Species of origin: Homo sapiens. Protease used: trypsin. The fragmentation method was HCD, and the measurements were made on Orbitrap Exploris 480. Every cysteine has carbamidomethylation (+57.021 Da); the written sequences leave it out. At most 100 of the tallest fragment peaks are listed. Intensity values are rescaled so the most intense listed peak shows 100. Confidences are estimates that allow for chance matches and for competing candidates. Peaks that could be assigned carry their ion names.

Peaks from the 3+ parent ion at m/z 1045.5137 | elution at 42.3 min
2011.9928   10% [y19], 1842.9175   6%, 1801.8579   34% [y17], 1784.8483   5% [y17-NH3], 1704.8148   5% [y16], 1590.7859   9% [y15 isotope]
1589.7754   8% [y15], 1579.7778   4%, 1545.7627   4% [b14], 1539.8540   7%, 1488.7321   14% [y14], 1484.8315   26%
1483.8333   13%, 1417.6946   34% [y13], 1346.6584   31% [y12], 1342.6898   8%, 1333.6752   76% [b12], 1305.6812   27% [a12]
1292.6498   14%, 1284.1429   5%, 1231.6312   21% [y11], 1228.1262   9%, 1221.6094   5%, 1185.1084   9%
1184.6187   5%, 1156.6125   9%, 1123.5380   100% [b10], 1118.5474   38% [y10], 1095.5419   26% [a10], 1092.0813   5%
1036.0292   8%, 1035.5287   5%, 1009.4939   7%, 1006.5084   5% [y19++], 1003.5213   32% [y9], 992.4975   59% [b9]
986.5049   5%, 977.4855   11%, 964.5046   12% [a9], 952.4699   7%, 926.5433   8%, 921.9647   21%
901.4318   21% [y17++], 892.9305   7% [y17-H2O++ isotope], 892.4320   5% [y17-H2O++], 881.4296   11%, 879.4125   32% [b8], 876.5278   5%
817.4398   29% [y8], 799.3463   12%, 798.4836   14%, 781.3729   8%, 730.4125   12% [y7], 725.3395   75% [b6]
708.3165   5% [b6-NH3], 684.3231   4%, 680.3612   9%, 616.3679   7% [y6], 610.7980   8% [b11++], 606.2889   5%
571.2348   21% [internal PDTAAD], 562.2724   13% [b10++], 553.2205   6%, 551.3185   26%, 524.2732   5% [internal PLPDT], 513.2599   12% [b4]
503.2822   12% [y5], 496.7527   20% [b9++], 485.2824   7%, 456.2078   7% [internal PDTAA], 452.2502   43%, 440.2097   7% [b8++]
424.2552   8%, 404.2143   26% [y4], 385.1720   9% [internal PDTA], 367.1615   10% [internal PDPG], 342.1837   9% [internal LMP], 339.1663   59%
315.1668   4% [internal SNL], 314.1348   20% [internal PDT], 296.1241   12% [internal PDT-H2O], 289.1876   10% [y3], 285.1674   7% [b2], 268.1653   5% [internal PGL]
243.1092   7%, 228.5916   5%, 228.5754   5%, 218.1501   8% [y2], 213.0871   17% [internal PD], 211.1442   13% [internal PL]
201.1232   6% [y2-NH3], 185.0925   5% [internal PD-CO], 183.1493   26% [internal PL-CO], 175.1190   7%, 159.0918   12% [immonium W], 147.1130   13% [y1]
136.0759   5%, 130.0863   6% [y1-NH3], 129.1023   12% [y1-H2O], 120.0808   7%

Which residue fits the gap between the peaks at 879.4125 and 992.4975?
For a gap of 113.0850, the match is leucine or isoleucine (L/I), with residue mass 113.0841.

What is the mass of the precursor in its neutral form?
3133.519 Da [(m/z − 1.00728) × 3].

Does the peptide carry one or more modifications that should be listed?
No modification to report.

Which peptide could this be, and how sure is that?
#1 RQPMPDPGLMPLPDTAADLDWSNLVDAAK (99%)

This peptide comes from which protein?
Signal-induced proliferation-associated 1-like protein 1 (SIPA1L1, O43166), residues 1659 to 1687.

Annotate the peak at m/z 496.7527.
Identity of m/z 496.7527: b9++ - the first 9 residues (RQPMPDPGL), charge 2+.

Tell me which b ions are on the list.
b2, b4, b6, b8, b9, b10, b11, b12 and b14.

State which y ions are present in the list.
y1, y2, y3, y4, y5, y6, y7, y8, y9, y10, y11, y12, y13, y14, y15, y16, y17 and y19.